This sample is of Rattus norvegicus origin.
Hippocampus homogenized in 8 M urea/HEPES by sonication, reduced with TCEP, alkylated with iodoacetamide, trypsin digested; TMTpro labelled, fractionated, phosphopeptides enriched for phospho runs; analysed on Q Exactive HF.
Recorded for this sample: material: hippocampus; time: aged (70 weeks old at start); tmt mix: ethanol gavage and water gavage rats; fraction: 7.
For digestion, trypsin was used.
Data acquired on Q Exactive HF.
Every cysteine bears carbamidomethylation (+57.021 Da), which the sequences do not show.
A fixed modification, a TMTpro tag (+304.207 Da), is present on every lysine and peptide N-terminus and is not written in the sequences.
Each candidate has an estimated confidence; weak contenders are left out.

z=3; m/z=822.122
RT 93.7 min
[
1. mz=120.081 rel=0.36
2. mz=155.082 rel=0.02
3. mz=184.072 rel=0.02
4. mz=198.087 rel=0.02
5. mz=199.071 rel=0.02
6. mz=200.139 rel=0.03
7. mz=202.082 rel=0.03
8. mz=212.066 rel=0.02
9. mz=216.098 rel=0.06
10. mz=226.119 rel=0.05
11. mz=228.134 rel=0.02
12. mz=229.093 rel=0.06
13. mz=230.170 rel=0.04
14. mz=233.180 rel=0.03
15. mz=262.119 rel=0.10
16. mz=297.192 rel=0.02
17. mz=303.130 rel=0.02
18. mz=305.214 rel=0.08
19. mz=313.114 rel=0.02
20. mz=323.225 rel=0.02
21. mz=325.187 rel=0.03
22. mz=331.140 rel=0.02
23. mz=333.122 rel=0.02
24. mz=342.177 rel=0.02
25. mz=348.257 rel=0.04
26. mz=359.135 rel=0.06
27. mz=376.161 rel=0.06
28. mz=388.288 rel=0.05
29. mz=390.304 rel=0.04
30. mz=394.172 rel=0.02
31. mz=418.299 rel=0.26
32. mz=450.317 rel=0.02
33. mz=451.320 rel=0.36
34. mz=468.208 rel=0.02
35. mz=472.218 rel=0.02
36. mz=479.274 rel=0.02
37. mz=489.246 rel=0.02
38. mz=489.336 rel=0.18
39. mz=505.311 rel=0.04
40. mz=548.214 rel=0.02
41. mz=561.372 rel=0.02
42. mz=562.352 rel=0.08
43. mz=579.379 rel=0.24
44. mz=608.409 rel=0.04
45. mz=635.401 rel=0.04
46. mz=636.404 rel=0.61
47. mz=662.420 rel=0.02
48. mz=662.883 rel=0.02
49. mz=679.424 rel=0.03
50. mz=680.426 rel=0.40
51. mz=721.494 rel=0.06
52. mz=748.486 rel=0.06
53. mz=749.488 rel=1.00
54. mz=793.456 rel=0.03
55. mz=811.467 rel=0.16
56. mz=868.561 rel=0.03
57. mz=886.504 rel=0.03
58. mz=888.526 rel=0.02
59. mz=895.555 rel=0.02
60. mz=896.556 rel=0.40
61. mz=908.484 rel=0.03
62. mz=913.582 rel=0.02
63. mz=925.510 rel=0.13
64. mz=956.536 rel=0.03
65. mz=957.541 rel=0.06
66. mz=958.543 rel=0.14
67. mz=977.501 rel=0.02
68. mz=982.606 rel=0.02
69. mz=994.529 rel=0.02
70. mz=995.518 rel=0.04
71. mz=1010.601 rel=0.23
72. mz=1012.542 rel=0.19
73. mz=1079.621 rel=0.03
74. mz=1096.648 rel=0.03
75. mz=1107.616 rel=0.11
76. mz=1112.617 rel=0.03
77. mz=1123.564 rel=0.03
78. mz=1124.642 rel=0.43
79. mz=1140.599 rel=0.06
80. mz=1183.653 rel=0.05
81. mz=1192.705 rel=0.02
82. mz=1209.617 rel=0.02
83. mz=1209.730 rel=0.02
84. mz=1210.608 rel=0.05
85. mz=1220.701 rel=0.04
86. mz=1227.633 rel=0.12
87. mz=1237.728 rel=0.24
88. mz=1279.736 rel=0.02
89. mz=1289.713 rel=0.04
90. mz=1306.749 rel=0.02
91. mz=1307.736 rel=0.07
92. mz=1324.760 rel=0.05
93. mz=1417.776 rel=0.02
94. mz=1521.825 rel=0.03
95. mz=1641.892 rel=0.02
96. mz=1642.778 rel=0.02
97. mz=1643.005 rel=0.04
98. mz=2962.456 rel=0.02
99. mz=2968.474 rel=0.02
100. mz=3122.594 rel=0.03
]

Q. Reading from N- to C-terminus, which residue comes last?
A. K (lysine).

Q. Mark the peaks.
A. 451.320 -> y1 +K, 579.379 -> y2 +Q, 680.426 -> y3 +T, 811.467 -> y4 +M, 925.510 -> y5 +N, 1012.542 -> y6 +S, 1140.599 -> y7 +Q, 1227.633 -> y8 +S, 418.299 -> b1 +I, 489.336 -> b2 +A, 636.404 -> b3 +F, 749.488 -> b4 +I, 896.556 -> b5 +F, 1010.601 -> b6 +N, 1124.642 -> b7 +N, 1237.728 -> b8 +L, 1324.760 -> b9 +S, 561.372 -> y2-H2O, 562.352 -> y2-NH3, 662.420 -> y3-H2O, 793.456 -> y4-H2O, 908.484 -> y5-NH3, 994.529 -> y6-H2O, 995.518 -> y6-NH3, 1123.564 -> y7-NH3, 1209.617 -> y8-H2O, 1210.608 -> y8-NH3, 1107.616 -> b7-NH3, 1220.701 -> b8-NH3, 1306.749 -> b9-H2O, 1307.736 -> b9-NH3, 390.304 -> a1, 608.409 -> a3, 721.494 -> a4, 868.561 -> a5, 982.606 -> a6, 1096.648 -> a7, 1209.730 -> a8, 184.072 -> internal-SN-H2O, 198.087 -> internal-SQ-H2O, 200.139 -> internal-NL-CO, 202.082 -> internal-SN, 216.098 -> internal-SQ, 228.134 -> internal-NL, 229.093 -> internal-NN, 262.119 -> internal-FN, 303.130 -> internal-SQS, 333.122 -> internal-SNM, 342.177 -> internal-NNL, 376.161 -> internal-FNN, 489.246 -> internal-IFNN, 120.081 -> Imm-F, 305.214 -> cleaved tag

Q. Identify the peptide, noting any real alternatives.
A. IAFIFNNLSQSNMTQK
Estimated probability: 0.99
Other candidates: none found

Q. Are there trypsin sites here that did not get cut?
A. Count: 0.